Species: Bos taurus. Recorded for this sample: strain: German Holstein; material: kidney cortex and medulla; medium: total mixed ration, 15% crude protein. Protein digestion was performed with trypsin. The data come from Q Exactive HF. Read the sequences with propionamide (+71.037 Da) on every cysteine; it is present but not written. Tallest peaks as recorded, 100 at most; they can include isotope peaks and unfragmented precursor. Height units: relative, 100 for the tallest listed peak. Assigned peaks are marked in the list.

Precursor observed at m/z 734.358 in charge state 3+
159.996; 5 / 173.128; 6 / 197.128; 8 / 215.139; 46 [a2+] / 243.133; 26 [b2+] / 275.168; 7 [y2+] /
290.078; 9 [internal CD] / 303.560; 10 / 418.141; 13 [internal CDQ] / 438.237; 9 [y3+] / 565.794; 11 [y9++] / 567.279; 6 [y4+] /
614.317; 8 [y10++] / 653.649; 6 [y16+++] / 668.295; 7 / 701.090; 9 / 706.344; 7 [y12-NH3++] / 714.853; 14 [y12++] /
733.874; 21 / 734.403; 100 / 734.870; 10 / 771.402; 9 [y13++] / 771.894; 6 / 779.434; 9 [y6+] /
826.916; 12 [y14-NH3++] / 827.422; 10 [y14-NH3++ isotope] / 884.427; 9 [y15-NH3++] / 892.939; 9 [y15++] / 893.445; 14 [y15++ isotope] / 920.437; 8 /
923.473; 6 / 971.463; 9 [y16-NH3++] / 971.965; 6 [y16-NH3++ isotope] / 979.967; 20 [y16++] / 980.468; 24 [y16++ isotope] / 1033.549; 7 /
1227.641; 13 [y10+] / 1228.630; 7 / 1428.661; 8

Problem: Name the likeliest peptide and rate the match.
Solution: LECDQINSPHDVLVEYQK
P(correct): 99%